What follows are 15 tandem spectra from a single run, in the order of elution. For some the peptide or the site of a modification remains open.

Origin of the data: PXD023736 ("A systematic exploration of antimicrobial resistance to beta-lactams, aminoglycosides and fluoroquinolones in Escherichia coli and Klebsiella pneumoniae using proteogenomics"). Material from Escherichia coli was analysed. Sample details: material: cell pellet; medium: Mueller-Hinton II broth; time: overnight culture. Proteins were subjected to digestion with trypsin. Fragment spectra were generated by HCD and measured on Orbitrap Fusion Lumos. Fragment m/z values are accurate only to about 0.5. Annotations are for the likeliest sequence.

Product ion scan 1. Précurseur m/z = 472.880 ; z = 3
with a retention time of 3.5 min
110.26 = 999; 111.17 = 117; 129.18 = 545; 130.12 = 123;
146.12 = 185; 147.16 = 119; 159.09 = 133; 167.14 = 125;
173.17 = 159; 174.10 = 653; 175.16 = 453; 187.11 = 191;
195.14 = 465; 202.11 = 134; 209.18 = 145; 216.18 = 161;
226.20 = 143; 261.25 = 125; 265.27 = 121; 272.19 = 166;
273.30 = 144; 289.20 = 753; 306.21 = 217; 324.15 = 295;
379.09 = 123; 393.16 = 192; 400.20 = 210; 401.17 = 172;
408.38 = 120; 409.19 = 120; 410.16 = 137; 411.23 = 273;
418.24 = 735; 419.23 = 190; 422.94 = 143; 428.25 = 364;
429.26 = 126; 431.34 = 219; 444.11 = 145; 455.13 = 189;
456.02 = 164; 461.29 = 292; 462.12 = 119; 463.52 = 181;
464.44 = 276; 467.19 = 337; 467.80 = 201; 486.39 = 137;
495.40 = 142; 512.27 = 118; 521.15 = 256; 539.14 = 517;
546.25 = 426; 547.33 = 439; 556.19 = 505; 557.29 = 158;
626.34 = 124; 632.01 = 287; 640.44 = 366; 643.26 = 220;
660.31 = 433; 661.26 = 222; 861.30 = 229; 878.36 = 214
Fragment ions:
289.20 y2
418.24 y3
539.14 b5
195.14 b2
175.16 y1
547.33 y8^2
660.31 y5
546.25 y4
640.44 y10^2
467.19 parent-H2O^3
324.15 b3
411.23 b4
661.26 y5 13C
878.36 y6
400.20 y3-H2O
393.16 b4-H2O
419.23 y3 13C
272.19 y2-NH3
167.14 a2
261.25 b5-H2O^2
379.09 b6^2
Best match: HGESQW(diox)NKENR (90%)
Mods: dioxidation on W6; Formula: C57H85N21O22; Share of listed intensity explained: 43%; Neutral mass: 1415.618 Da; Residues whose order the peaks leave open: none

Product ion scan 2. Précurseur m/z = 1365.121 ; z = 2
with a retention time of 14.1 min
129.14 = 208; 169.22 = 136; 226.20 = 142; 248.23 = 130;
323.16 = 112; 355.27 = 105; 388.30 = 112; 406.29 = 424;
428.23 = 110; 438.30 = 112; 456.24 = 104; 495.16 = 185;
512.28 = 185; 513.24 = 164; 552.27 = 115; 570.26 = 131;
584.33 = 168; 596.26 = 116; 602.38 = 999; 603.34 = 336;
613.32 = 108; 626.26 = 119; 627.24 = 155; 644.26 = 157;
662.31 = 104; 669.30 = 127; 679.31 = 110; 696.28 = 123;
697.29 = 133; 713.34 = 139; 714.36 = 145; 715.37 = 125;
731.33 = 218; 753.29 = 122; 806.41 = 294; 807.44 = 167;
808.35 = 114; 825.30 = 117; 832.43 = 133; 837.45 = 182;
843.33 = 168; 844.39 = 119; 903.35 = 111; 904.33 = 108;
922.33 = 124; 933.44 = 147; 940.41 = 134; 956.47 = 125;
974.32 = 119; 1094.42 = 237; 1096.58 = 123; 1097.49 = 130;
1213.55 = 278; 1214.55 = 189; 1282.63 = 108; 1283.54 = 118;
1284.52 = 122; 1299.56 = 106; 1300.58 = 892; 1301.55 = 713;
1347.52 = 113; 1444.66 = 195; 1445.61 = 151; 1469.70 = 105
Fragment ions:
602.38 y6
406.29 y4
603.34 y6 13C
1213.55 b13
731.33 b7 or y7
129.14 y1-H2O
1444.66 y14
1214.55 b13 13C
512.28 b5-H2O
584.33 y6-H2O
644.26 b6
627.24 b6-NH3
1445.61 y14 13C
933.44 y9
714.36 b7-NH3 or y7-NH3
713.34 b7-H2O
832.43 y8
248.23 y2
956.47 b10-H2O
1284.52 b14
626.26 b6-H2O
974.32 b10
1347.52 y13
903.35 b9
Best match: GDDNKNSGDAPAAAPGNNETTEPVGTTK via the M+1 peak (90%)
Mods: none; Formula: C109H174N34O48; Share of listed intensity explained: 43%; Neutral mass: 2728.227 Da (M+1 peak); Residues whose order the peaks leave open: G1-N6, S7-D9, P11-A13, G16-E19, T21-E22, P23-V24, G25-T26, T27-K28

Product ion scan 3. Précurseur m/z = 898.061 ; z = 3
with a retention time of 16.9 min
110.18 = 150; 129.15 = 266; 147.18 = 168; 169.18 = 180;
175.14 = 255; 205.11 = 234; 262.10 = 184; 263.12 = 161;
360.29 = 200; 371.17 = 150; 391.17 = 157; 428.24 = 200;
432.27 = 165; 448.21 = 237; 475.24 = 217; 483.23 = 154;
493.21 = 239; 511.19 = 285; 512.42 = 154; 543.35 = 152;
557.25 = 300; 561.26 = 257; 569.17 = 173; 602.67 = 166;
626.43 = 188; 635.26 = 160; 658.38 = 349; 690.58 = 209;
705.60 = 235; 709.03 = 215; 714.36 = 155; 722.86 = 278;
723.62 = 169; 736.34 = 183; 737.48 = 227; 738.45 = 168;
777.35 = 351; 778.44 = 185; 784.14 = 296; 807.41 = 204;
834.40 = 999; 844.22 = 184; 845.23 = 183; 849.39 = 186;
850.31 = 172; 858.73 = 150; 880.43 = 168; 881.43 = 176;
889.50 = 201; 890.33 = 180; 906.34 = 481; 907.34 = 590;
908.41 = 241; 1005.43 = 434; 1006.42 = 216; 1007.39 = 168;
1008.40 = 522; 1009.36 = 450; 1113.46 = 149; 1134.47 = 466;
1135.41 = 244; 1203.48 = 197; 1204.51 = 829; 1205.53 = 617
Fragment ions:
906.34 y7
1134.47 y9
1005.43 y8
777.35 y6
658.38 b11^2
557.25 b9^2
722.86 b12^2
561.26 y4
175.14 y1
1135.41 y9 13C
737.48 y12-H2O^2
1006.42 y8 13C
778.44 y6 13C
432.27 y3
110.18 immonium H
1113.46 b9
Best match: M(ox)DNDKIDQHSDEIEVESEEKER via the M+1 peak (90%) or M(ox)DN(deam)DKIDQHSDEIEVESEEKER (10%)
A deamidated peptide is hard to tell from a heavier isotope of the unmodified one.
Mods: oxidation on M1; Formula: C107H171N31O48S; Share of listed intensity explained: 27%; Neutral mass: 2691.161 Da (M+1 peak); Residues whose order the peaks leave open: M1-H9, S10-D11, S17-E18, K20-E21

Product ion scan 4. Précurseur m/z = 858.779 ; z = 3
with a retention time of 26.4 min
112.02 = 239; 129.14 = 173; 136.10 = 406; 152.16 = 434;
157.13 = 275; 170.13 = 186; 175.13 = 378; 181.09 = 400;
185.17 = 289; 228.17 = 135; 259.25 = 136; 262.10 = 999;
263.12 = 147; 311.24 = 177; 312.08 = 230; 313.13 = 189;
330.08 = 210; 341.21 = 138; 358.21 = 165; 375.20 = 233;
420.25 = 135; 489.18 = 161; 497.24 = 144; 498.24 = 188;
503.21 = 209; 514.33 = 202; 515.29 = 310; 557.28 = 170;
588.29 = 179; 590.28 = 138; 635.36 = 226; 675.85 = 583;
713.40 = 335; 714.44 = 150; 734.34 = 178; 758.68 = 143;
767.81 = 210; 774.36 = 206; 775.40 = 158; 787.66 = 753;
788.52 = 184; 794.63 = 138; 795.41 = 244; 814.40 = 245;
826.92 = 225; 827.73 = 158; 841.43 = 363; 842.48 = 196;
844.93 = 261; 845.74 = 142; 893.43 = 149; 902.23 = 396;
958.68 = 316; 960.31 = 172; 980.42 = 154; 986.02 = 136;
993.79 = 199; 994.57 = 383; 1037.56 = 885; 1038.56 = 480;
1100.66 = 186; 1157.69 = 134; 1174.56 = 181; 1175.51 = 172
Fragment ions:
262.10 b2 or y2
1037.56 y10
787.66 y15^2
1038.56 y10 13C
902.23 y17^2
175.13 y1
841.43 y8
713.40 y7
958.68 y18^2
157.13 y1-H2O
844.93 y16^2
375.20 b3
842.48 y8 13C
1100.66 y21^2
1174.56 y11
588.29 b5
734.34 y21^3
960.31 b18^2
557.28 y5
489.18 b4
714.44 y7 13C
420.25 y4
Best match: NM(ox)INVALNN(deam)GTLQHPVKGVHTGSR (90%)
Mods: oxidation on M2 and deamidation on N9; Formula: C108H180N36O35S; Share of listed intensity explained: 45%; Neutral mass: 2573.315 Da; Residues whose order the peaks leave open: N1-I3, G10-Q13, P15-V16, T21-S23

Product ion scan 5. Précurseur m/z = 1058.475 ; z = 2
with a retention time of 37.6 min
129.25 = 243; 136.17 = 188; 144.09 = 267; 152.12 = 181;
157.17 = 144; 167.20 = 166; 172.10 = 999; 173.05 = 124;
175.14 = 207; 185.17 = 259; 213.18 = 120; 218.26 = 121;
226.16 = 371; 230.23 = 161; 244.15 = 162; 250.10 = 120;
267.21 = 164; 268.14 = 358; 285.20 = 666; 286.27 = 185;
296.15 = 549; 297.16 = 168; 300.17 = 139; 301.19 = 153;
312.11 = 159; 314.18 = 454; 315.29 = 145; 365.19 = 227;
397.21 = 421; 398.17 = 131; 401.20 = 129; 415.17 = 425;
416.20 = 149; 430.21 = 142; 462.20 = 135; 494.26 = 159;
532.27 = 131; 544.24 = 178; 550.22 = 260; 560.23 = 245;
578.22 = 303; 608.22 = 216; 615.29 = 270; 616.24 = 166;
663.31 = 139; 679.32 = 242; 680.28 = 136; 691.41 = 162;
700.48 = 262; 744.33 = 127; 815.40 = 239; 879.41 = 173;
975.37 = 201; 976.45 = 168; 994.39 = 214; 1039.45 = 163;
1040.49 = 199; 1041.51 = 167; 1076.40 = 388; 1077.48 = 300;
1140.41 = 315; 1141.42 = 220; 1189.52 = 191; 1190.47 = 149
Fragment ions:
172.10 b2
285.20 b3
1076.40 b10
268.14 b3-NH3
1140.41 y10
1077.48 b10 13C
144.09 a2
679.32 y6
365.19 y3 or b4-NH3
1141.42 y10 13C
608.22 y5
975.37 b9
136.17 immonium Y
879.41 y8
267.21 b3-H2O
1039.45 y9
494.26 y4
680.28 y6 13C
218.26 y2
Best match: NGLPSETYITC(cam)AEANEM(ox)AK via the M+1 peak (95%)
Mods: carbamidomethylation on C11 and oxidation on M17; Formula: C87H139N23O34S2; Share of listed intensity explained: 37%; Neutral mass: 2114.935 Da (M+1 peak); Residues whose order the peaks leave open: N1-G2, P4-I9, A12-E13, E16-M17, A18-K19

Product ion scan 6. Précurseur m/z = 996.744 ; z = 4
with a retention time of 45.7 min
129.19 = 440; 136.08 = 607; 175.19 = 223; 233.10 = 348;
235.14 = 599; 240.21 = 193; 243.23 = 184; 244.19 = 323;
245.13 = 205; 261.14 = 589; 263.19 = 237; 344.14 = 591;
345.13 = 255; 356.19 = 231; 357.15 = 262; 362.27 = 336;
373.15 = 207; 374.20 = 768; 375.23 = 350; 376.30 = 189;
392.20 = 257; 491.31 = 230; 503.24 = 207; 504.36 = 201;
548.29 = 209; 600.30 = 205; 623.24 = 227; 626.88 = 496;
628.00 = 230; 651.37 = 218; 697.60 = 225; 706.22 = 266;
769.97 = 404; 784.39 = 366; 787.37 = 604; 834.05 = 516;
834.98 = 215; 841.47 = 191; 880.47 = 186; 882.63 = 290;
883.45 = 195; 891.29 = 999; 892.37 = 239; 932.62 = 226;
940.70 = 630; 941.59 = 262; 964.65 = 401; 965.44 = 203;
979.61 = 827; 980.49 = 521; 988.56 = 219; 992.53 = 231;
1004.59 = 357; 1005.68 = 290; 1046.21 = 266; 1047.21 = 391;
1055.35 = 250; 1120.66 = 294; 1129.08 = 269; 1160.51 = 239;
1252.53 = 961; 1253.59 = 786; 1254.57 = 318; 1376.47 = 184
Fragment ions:
891.29 b15^2
1252.53 y11
1253.59 y11 13C
374.20 b3-H2O
940.70 b16^2
136.08 immonium Y
235.14 a2
261.14 y2
834.05 b14^2
626.88 y11^2
129.19 y1-H2O
769.97 b13^2
784.39 b6
1004.59 b17^2
706.22 b12^2
1046.21 b18-H2O^2
392.20 b3
1055.35 b18^2
1160.51 b30^3
263.19 b2
491.31 b4
651.37 y5
600.30 a5
880.47 y7
243.23 y2-H2O
Best match: YVEVHRPLSAEEQQNVQTM(ox)PYTLPAGFTQFKDNK via the M+2 peak (80%) or YVEVHRPLSAEEQQN(deam)VQTM(ox)PYTLPAGFTQFKDNK via the M+1 peak (10%)
A deamidated peptide is hard to tell from a heavier isotope of the unmodified one.
Neutral mass: 3982.947 Da (M+2 peak)

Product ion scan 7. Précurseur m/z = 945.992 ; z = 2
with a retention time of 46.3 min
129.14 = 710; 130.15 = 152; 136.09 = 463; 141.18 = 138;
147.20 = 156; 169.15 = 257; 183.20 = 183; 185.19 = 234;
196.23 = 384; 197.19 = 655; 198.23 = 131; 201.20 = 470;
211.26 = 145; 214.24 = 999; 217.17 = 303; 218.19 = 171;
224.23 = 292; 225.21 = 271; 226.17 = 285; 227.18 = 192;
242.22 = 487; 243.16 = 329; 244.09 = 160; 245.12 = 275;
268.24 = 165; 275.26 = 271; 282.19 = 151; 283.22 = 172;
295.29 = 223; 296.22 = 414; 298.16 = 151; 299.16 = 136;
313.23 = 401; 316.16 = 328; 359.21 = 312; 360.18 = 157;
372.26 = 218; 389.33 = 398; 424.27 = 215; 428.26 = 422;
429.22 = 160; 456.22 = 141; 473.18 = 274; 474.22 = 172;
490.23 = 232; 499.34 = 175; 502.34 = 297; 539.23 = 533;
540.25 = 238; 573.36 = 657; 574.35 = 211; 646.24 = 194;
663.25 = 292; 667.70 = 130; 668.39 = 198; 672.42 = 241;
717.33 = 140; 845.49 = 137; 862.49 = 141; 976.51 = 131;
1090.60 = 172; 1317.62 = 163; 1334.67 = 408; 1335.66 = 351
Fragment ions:
214.24 a2
129.14 y1-H2O
573.36 y5
539.23 b5-H2O
242.22 b2
296.22 b3-NH3
1334.67 y11
313.23 b3
389.33 y3
1335.66 y11 13C
502.34 y4
224.23 b2-H2O
275.26 y2
672.42 y6
295.29 b3-H2O
372.26 y3-NH3
424.27 b4-H2O
574.35 y5 13C
1090.60 y9
147.20 y1
862.49 y7
845.49 y7-NH3
976.51 y8
Best match: QLAEDPFNNW(kyn)VALNKK (90%)
Mods: oxidation to kynurenine on W10; Formula: C85H131N23O26; Share of listed intensity explained: 45%; Neutral mass: 1889.969 Da; Residues whose order the peaks leave open: Q1-L2, E4-D5, P6-F7

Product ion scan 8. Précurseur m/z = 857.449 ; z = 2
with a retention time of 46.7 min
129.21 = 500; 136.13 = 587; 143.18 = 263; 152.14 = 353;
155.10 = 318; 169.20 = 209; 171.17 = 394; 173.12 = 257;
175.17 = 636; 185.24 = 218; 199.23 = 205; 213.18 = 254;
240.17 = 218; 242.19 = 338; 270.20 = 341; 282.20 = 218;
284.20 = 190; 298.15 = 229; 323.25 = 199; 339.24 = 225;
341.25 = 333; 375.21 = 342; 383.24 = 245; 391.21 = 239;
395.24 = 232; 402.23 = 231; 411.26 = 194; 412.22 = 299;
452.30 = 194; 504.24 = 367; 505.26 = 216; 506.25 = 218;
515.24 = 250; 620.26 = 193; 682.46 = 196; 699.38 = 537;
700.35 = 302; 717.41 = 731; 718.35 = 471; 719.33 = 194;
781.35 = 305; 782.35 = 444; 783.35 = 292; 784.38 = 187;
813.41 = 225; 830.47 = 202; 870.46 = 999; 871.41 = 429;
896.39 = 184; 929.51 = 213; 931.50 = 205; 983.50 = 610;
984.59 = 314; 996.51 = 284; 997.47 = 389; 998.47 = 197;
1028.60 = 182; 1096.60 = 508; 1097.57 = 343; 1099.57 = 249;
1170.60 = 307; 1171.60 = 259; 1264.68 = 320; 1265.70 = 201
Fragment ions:
717.41 y6
175.17 y1
375.21 y3
1170.60 y11
412.22 b4-H2O
996.51 b10
1171.60 y11 13C
515.24 a5 or y9^2
1099.57 y10
402.23 a4
813.41 y7-NH3
929.51 y8
169.20 b2-NH3
830.47 y7
284.20 b3-NH3
1028.60 y9
Best match: KGDEIAAVVLQVDAER via the M+1 peak (50%) or something unlisted (50%)
Neutral mass: 1712.883 Da (M+1 peak)

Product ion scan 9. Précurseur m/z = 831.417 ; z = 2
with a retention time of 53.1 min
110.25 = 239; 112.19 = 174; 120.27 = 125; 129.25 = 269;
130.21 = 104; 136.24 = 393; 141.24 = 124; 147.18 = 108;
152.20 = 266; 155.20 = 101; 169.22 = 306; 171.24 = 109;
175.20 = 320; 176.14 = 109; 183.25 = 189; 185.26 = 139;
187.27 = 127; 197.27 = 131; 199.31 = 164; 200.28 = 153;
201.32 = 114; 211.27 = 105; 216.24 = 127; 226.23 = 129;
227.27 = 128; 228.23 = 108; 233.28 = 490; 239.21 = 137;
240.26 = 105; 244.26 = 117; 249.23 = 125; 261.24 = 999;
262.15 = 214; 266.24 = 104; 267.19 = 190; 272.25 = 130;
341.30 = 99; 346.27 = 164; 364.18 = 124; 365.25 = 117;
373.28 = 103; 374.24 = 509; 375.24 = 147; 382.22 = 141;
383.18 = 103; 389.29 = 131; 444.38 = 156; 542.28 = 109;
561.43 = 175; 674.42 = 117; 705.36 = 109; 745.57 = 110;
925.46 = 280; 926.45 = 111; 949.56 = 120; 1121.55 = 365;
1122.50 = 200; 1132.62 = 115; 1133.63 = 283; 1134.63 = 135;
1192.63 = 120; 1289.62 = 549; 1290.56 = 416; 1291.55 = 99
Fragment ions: no ion series assigned
Best match: no confident match
Neutral mass: 1660.819 Da

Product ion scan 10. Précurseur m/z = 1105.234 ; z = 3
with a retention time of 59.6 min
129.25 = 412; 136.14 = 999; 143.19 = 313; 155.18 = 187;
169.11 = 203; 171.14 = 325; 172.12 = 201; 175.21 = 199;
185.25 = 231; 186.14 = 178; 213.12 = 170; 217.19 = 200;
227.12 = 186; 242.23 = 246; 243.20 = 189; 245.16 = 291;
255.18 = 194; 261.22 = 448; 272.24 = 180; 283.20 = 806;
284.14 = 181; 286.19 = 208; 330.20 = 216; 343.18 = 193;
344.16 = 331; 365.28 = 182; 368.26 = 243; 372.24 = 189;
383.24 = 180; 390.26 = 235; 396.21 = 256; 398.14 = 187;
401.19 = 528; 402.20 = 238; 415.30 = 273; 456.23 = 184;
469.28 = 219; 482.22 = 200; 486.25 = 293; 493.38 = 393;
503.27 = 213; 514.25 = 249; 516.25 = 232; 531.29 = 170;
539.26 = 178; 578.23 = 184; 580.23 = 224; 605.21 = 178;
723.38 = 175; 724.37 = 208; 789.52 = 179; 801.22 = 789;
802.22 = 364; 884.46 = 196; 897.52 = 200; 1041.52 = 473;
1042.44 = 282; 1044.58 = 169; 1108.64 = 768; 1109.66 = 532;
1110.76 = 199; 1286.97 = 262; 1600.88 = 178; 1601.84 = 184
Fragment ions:
136.14 immonium Y
801.22 y16^2
1108.64 y11
1109.66 y11 13C
401.19 b4
171.14 b2
143.19 a2
486.25 a5
514.25 b5
286.19 b3
175.21 y1
255.18 y2-NH3
343.18 y3
456.23 y4
1601.84 y16 13C
272.24 y2
383.24 b4-H2O
1600.88 y16
Best match: AVDDIYPM(ox)YGDLQTNPPGLKPQAGSVLLAPR via the M+1 peak (60%) or AVDDIYPM(ox)YGDLQTN(deam)PPGLKPQAGSVLLAPR (20%) or AVDDIYPM(ox)YGDLQ(deam)TNPPGLKPQAGSVLLAPR (5%) or something unlisted (15%)
A deamidated peptide is hard to tell from a heavier isotope of the unmodified one.
Neutral mass: 3312.680 Da (M+1 peak)

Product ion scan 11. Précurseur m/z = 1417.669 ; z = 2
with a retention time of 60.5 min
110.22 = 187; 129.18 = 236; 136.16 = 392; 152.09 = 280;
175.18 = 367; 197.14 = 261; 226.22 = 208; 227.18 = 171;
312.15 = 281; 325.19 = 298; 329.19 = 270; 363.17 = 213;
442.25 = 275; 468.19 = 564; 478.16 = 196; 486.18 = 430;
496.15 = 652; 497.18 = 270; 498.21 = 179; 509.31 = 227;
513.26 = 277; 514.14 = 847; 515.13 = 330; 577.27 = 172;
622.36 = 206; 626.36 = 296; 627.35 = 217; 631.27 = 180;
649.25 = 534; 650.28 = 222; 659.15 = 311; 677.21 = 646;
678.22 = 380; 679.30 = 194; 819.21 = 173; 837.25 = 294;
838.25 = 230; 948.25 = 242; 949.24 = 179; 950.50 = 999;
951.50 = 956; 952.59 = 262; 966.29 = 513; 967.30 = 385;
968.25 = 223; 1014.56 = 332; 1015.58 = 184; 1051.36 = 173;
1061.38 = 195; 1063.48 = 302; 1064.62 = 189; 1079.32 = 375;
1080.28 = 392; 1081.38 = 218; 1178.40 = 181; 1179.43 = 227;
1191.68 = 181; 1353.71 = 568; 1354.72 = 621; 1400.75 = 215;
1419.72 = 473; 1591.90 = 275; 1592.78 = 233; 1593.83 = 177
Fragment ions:
514.14 b4
496.15 b4-H2O
677.21 b5
649.25 a5
966.29 b7
486.18 a4
136.16 immonium Y
967.30 b7 13C
1079.32 b8
175.18 y1
1014.56 y9
515.13 b4 13C
659.15 b5-H2O
837.25 b6
497.18 b4-H2O 13C
948.25 b7-H2O
1061.38 b8-H2O
110.22 immonium H
1015.58 y9 13C
1178.40 b9
949.24 b7-H2O 13C
1051.36 a8
819.21 b6-H2O
577.27 y5
Best match: EC(cam)SHYC(cam)ELVSSPEQIPQVLAIAM(ox)R via the M+1 peak (85%) or something unlisted (15%)
Mods: carbamidomethylation on C2, carbamidomethylation on C6 and oxidation on M23; Formula: C120H193N33O40S3; Share of listed intensity explained: 40%; Neutral mass: 2833.323 Da (M+1 peak); Residues whose order the peaks leave open: E1-H4, S10-I15, P16-L19, A20-M23

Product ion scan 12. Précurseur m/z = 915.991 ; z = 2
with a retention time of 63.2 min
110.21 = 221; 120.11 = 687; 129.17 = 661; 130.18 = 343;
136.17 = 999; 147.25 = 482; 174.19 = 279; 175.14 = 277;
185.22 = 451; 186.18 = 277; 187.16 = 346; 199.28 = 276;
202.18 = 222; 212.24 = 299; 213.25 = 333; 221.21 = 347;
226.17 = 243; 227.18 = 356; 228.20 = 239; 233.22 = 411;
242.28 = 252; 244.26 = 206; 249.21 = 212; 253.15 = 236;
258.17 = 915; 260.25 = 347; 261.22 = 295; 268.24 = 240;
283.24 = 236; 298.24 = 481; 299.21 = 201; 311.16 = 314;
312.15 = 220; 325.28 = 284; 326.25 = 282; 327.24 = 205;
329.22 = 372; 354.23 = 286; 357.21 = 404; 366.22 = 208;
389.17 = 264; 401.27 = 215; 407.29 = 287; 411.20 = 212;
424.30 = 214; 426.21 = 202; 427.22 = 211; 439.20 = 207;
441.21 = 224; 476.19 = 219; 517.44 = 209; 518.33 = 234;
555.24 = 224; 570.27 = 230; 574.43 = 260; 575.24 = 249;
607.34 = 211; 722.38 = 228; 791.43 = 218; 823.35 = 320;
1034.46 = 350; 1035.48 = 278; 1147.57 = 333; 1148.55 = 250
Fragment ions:
136.17 immonium Y
258.17 b3
120.11 immonium F
129.17 y1-H2O
147.25 y1
357.21 b4
329.22 a4
1034.46 b10
260.25 y2
187.16 b2
1147.57 b11
823.35 b8
407.29 y3
1035.48 b10 13C
574.43 b11^2
242.28 y2-H2O
1148.55 b11 13C
570.27 y4
722.38 b7
110.21 immonium H
607.34 b6
Best match: ADAVLHDTPNILYFIK via the M+1 peak (60%) or ADAVLHDTPN(deam)ILYFIK (25%)
A deamidated peptide is hard to tell from a heavier isotope of the unmodified one.
Neutral mass: 1829.967 Da (M+1 peak)

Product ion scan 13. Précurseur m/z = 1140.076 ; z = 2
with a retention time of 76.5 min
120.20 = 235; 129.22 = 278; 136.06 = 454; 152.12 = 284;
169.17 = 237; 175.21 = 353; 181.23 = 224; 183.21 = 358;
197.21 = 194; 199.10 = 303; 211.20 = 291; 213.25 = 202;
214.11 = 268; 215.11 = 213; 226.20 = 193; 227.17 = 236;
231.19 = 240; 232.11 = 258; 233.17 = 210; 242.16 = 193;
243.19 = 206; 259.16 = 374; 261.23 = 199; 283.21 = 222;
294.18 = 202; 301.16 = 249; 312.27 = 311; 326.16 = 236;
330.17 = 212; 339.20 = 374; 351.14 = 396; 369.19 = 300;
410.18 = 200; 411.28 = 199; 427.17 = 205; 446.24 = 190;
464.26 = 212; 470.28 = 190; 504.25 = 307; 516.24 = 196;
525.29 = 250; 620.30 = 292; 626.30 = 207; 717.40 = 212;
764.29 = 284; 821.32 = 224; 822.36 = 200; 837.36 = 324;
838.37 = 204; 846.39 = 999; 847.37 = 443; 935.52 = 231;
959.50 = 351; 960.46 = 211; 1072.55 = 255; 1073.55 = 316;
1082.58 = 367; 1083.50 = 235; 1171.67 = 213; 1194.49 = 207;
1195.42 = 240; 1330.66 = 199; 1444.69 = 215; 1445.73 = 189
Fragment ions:
846.39 y7
847.37 y7 13C
175.21 y1
959.50 y8
504.25 y4-NH3
620.30 y5
214.11 b2
232.11 y2
1072.55 y9
301.16 b3
120.20 immonium F
283.21 b3-H2O
1444.69 y13
1171.67 y10
960.46 y8 13C
197.21 b2-NH3
1445.73 y13 13C
Best match: VNSFC(cam)NIDSAVLLPEVW(kyn)VGR (85%) or something unlisted (15%)
Mods: carbamidomethylation on C5 and oxidation to kynurenine on W17; Formula: C101H159N27O31S; Share of listed intensity explained: 31%; Neutral mass: 2278.137 Da; Residues whose order the peaks leave open: V1-N2, F4-I7, D8-A10, P14-E15, V16-V18

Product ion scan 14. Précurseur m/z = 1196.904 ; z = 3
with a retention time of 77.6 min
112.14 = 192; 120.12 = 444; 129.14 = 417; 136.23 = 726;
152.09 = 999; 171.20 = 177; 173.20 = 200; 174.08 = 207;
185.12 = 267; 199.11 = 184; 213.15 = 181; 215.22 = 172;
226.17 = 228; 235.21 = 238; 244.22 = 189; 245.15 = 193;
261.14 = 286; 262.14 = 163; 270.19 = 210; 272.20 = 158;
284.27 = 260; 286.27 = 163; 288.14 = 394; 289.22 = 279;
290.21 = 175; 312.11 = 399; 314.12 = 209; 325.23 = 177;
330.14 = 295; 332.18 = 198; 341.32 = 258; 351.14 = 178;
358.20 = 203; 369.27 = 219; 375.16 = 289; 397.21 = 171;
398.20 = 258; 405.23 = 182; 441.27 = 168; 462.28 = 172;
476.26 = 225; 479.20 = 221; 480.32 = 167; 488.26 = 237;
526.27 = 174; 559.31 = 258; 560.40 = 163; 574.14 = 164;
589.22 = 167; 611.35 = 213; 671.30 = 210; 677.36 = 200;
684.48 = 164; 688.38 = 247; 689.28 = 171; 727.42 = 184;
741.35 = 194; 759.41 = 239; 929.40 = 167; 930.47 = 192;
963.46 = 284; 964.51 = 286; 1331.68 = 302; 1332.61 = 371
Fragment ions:
120.12 immonium F
129.14 y1-H2O
1331.68 y13
375.16 y3
261.14 y2
963.46 y9
559.31 y5
688.38 y6
759.41 y7
488.26 y4
226.17 b2
611.35 b10^2
671.30 y6-NH3
358.20 y3-NH3
741.35 y7-H2O or b12^2
325.23 b3
526.27 b5
Best match: KPVNSW(kyn)TC(cam)EDFLAVDESFQPTAVGFAEALNNK (30%) or something unlisted (70%)
Neutral mass: 3587.690 Da

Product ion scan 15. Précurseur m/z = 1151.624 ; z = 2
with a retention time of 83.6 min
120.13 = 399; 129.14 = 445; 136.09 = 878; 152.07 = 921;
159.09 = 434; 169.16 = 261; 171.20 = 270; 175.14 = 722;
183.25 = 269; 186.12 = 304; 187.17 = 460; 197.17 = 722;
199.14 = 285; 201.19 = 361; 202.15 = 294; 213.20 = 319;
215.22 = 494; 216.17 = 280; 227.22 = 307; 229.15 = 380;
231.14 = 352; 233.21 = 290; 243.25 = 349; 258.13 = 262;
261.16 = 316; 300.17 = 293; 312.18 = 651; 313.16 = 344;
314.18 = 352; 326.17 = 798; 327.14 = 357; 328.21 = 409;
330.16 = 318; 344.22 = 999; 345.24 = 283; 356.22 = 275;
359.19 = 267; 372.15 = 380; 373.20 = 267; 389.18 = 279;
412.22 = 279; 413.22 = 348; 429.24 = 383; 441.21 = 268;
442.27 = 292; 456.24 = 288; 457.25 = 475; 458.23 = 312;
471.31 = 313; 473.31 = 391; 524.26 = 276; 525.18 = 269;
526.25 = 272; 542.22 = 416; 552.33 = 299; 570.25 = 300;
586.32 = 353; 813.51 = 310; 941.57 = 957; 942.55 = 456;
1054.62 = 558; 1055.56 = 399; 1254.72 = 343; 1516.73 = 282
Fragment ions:
344.22 b3
941.57 y9
326.17 b3-H2O
175.14 y1
197.17 b2-H2O
1054.62 y10
215.22 b2
457.25 b4
187.17 a2
942.55 y9 13C
1055.56 y10 13C
473.31 y4
429.24 a4
586.32 y5
1254.72 y12
813.51 y7
570.25 b5
552.33 b5-H2O
456.24 y4-NH3
359.19 y3
Best match: LTEILSETC(cam)SIIGANILNIAR via the M+1 peak (75%) or something unlisted (25%)
Neutral mass: 2301.233 Da (M+1 peak)